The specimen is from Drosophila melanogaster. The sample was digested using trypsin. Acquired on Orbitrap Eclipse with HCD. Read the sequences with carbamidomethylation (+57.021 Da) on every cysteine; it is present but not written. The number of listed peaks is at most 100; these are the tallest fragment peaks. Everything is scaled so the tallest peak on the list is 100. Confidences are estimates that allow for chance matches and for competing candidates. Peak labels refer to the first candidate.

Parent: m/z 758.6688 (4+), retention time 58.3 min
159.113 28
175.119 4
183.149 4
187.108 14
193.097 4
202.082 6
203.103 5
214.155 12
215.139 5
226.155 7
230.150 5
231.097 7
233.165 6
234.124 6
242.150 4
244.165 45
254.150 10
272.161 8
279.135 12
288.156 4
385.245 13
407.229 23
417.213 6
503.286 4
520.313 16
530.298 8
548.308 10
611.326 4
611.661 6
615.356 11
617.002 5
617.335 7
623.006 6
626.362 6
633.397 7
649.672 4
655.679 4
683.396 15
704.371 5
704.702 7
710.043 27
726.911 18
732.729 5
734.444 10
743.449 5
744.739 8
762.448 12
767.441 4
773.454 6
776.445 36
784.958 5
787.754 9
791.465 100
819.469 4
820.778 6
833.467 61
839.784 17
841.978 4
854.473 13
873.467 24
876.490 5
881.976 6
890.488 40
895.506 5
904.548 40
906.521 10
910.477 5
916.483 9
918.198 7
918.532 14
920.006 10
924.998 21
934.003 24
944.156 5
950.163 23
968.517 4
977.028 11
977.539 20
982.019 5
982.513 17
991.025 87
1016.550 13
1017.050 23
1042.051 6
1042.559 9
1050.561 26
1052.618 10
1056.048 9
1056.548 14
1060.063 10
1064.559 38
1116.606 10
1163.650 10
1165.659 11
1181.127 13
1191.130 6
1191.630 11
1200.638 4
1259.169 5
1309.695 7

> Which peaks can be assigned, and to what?
244.165 y2 +PK
407.229 y3 +Y
520.313 y4 +L
633.397 y5 +I
734.444 y6 +T
791.465 y7 +G
904.548 y8 +I
1165.659 y10 +NF
626.362 b5
854.473 b7 +VE
683.396 b11^2
726.911 b12^2 +S
776.445 b13^2 +V
833.467 b14^2 +N
890.488 b15^2 +N
934.003 b16^2 +S
623.006 b16^3
991.025 b17^2 +N
1064.559 b18^2 +F
710.043 b18^3
226.155 y2-H2O
503.286 y4-NH3
773.454 y7-H2O
767.441 b13-H2O^2
881.976 b15-NH3^2
924.998 b16-H2O^2
982.019 b17-H2O^2
982.513 b17-NH3^2
1056.048 b18-NH3^2
1191.130 b21-H2O^2
1191.630 b21-NH3^2
202.082 NS internal
214.155 LQ-CO internal
215.139 TI internal
242.150 LQ internal
254.150 IGT-H2O internal
272.161 IGT internal
385.245 IGTI internal
1056.548 b18-NH3^2 isotope

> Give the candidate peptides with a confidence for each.
LLQRDVEIRLESVNNSNFIGTILYPK
Estimated confidence: almost certain, 99%
Probably co-isolated: SVTETGVELSNEERNLLSVAYKNVVGAR, 4+, precursor 759.40. Ions: y1 175.119, b2 187.108, b3 288.156, y6 615.356, y7 743.449, y11 1163.650